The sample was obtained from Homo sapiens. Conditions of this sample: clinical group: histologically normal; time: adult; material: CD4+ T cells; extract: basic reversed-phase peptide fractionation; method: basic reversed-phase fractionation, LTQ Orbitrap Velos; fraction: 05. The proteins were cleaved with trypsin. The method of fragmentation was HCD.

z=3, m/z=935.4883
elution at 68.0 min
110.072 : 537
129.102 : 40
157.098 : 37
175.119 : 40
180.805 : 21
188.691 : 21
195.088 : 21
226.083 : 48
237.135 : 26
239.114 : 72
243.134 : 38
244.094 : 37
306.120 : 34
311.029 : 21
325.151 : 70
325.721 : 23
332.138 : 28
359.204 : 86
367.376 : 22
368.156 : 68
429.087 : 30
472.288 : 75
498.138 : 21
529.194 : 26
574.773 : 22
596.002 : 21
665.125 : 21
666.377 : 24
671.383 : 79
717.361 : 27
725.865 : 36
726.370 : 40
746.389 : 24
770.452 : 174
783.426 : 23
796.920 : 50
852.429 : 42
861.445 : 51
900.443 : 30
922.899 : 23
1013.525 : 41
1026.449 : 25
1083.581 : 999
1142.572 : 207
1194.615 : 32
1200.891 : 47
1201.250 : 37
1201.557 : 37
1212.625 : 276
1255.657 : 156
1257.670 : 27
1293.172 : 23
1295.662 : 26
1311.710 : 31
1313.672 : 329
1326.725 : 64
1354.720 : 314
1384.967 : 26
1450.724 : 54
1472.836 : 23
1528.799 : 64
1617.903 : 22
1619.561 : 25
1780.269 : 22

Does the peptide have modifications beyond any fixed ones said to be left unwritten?
Yes. What should be reported: carbamylation on the N-terminus.

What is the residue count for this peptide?
Residue count: 24.

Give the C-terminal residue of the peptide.
The residue is arginine (R).

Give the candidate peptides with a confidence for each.
1) [Carbamyl]-LDLERETIELVHTEPTDVAQLPSR (confidence 99%)

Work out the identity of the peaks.
H immonium	110.072
a1	129.102
b1	157.098
y1	175.119
int VH	237.135
int HT	239.114
int LE	243.134
y3	359.204
int HTE	368.156
y4	472.288
y6	671.383
y13-NH3²⁺	717.361
y13²⁺	725.865
y13²⁺ isotope	726.370
b12²⁺	746.389
y7	770.452
b13²⁺	796.920
b14-H2O²⁺	852.429
b14²⁺	861.445
b7	900.443
b8	1013.525
y10	1083.581
b9	1142.572
y11-H2O	1194.615
y11	1212.625
b10	1255.657
y12-H2O	1295.662
y12	1313.672
a11	1326.725
b11	1354.720
y13	1450.724

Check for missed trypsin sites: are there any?
1: after R5.

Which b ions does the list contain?
b1, b7, b8, b9, b10, b11, b12, b13 and b14.